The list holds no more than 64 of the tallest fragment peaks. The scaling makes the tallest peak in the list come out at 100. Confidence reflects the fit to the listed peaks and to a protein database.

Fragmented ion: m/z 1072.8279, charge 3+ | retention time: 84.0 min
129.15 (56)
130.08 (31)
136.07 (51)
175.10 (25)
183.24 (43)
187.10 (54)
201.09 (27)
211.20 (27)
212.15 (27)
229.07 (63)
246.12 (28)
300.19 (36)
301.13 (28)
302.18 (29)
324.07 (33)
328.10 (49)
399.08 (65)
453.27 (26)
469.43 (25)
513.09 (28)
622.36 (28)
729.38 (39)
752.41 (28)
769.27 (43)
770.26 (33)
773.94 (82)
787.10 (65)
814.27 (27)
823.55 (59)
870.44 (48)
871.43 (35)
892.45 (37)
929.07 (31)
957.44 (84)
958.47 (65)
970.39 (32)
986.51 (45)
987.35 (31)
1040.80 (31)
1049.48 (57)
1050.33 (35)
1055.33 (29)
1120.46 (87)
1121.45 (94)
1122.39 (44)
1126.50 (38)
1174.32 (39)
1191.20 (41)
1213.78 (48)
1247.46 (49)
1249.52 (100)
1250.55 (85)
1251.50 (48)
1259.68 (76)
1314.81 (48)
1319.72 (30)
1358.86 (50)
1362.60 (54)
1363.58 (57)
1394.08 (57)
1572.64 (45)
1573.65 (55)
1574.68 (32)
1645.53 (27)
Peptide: MNGQASGTEQKNPEGDPLLEYSTFNFWR, good
PTMs: none | Error: +0.0 ppm | Share of listed intensity explained: 40% | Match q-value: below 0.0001 | Source protein: Protein AF1q (Mllt11, P97783) | Position in protein: 49-76 | Species: Mus musculus
Ions assigned: y9 = 1249.52, y8 = 1120.46, y9+i = 1250.55, y7 = 957.44, y12^2 = 787.10, y7+i = 958.47, y10+i = 1363.58, y24^2 = 1394.08, b20^2 = 1049.48, y12+i = 1573.65, y10 = 1362.60, immonium Y = 136.07, y6 = 870.44, y22^2 = 1314.81, y12 = 1572.64, y5 = 769.27, b22^2 = 1174.32, y4 = 622.36, y5-NH3 = 752.41, b2 = 246.12, b16-NH3^2 or b16-H2O^2 = 814.27, y1 = 175.10

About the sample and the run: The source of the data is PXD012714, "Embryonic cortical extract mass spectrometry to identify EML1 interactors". Derived from Mus musculus. The sample: strain: Swiss; material: embryonic cerebral cortex lysate; time: embryonic day 13.5; extract: Strep-Tactin pull-down, on-bead tryptic digest. Cleaved with trypsin. Instrument used: Orbitrap Fusion. Fragmentation used: HCD. Fragment tolerance: 0.5 m/z.